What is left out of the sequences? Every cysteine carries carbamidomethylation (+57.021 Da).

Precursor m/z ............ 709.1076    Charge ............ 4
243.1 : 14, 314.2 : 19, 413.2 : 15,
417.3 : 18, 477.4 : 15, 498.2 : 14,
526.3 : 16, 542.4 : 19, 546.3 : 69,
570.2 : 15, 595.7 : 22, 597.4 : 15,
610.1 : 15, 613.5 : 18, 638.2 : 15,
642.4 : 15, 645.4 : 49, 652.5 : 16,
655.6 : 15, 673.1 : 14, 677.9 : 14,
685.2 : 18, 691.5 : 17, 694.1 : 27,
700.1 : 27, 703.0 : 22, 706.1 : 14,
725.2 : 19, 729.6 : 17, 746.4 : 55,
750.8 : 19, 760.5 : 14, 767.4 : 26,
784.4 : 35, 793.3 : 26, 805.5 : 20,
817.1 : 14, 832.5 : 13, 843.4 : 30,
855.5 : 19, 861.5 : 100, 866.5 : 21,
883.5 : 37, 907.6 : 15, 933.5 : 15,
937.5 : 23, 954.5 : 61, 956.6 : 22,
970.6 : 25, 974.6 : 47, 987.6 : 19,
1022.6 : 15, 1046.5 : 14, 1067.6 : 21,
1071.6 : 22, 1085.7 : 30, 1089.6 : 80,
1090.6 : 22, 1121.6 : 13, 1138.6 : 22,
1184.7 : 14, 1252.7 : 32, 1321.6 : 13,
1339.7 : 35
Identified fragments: 417.3 is y3 +LER, 546.3 is y4 +E, 645.4 is y5 +V, 746.4 is y6 +T, 861.5 is y7 +D, 974.6 is y8 +I, 1089.6 is y9 +D, 1252.7 is y10 +Y, 1339.7 is y11 +S, 243.1 is b3 +AGN, 413.2 is b5 +VA, 526.3 is b6 +L, 784.4 is b8 +EE, 883.5 is b9 +V, 954.5 is b10 +A, 1067.6 is b11 +I, 1138.6 is b12 +A, 843.4 is y7-H2O, 956.6 is y8-H2O, 1071.6 is y9-H2O, 767.4 is b8-NH3, 937.5 is b10-NH3, 1121.6 is b12-NH3, 314.2 is a4, 855.5 is a9, 1090.6 is y9 iso1
Match: AGNVALEEVAIALDQSYDIDTVELER
ID confidence: very strong, 99%
Modifications: none; Molecular formula: C122H197N31O46; Error: -0.6 ppm; Bond coverage: 17 of 25; Measured neutral mass: 2832.401 Da

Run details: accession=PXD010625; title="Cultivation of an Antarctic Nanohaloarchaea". Conditions of this sample: run type: fraction series; organism: Candidatus Nanohaloarchaeum antarcticus with Halorubrum lacusprofundi (enrichment co-culture); material: cells (whole cell protein extract); extract: SDS-PAGE gel slice, in-gel trypsin digest; fraction: gel slice 52-95 kDa. Peptides were generated by digestion with trypsin. Instrument | Orbitrap Fusion Lumos. Low-resolution MS/MS; allow 0.5 m/z on fragment masses.